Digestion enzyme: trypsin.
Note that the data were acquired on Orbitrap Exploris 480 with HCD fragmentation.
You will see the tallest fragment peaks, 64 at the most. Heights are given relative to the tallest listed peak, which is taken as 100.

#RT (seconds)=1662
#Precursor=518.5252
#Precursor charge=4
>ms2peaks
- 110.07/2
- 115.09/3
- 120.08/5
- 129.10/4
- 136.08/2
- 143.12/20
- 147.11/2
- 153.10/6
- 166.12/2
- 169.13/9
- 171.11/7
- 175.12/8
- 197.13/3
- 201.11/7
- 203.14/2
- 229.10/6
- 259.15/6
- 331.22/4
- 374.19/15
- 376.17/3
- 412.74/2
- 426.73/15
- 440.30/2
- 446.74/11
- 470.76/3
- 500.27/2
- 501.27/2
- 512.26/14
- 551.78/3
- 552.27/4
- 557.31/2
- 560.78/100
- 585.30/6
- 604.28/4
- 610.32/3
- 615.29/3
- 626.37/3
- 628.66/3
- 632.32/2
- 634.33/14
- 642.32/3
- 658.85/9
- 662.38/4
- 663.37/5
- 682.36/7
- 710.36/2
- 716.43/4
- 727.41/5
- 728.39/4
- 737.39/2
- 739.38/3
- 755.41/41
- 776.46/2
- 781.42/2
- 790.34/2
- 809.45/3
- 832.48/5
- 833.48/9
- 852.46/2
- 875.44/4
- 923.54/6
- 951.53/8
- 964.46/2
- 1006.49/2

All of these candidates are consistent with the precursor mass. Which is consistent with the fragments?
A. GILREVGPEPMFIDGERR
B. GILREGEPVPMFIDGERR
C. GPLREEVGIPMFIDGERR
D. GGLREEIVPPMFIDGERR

GILREGEPVPMFIDGERR, option B.

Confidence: 99%
Fragment ions:
120.08 → imm(F)
143.12 → a2
153.10 → b2-H2O
166.12 → y2(2+)
169.13 → int PV-CO
171.11 → b2
175.12 → y1
197.13 → int PV
201.11 → int PM-CO
229.10 → int PM
259.15 → y4(2+)
331.22 → y2
374.19 → y9(3+)
376.17 → int PMF
426.73 → b8(2+)
440.30 → b4
446.74 → y7(2+)
512.26 → y8(2+)
551.78 → y9-H2O(2+)
552.27 → y9-NH3(2+)
560.78 → y9(2+)
604.28 → int PMFID
610.32 → y10(2+)
615.29 → y5-NH3
626.37 → b6
632.32 → y5
634.33 → y16(3+)
658.85 → y11(2+)
737.39 → b7-H2O
755.41 → b7
852.46 → b8
875.44 → y7-NH3
923.54 → a9
951.53 → b9
1006.49 → y8-NH3